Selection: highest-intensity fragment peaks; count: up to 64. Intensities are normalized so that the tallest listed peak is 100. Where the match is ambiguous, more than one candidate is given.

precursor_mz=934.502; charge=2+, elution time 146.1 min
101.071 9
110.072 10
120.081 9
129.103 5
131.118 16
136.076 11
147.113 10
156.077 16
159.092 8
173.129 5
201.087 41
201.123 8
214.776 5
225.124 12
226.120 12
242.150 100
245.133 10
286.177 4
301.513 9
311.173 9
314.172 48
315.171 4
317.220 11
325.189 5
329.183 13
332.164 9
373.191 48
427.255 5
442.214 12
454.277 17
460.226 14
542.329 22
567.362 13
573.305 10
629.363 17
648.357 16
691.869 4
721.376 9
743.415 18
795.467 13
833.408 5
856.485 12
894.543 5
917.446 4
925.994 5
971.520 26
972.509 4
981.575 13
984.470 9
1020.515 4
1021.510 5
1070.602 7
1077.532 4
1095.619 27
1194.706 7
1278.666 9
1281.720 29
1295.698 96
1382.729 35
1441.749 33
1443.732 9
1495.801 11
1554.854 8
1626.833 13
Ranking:
1. AEILC[+57.0215]SVNSVEVLHGLK | 99%
Mods: carbamidomethylation on C5 | Monoisotopic mass: 1866.9873 Da | Explained intensity: 31% | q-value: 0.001 | From protein: Midasin (MDN1, A0A8V0XG49) | Residues: 3442-3458 | Measured neutral mass: 1866.989 Da | Order not shown by the fragments: A1-E2, S6-V7, E11-V12, G15-L16
Marked peaks: 110.072 -> immonium H, 129.103 -> y(1)-H2O, 147.113 -> y(1), 201.087 -> b(2), 286.177 -> a(3), 314.172 -> b(3), 317.220 -> y(3), 427.255 -> b(4), 454.277 -> y(4), 460.226 -> LC[+57.0215]SV internal, 567.362 -> y(5), 721.376 -> y(13)++, 795.467 -> y(7), 894.543 -> y(8), 925.994 -> prec-NH3++, 981.575 -> y(9), 1095.619 -> y(10), 1281.720 -> y(12), 1441.749 -> y(13)
Looks chimeric with: LQMLSPQVDINSPINAK, charge 2, m/z 934.50; its peaks: 242.150 -> b(2), 373.191 -> b(3), 542.329 -> y(5), 573.305 -> b(5), 629.363 -> y(6), 856.485 -> y(8), 971.520 -> y(9), 1295.698 -> y(12), 1382.729 -> y(13)

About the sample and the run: Sample details: organism: Gallus gallus; fraction: high-pH fraction 7. The digest was prepared with trypsin. The peptide ions were fragmented by HCD; the mass spectrometer was Q Exactive.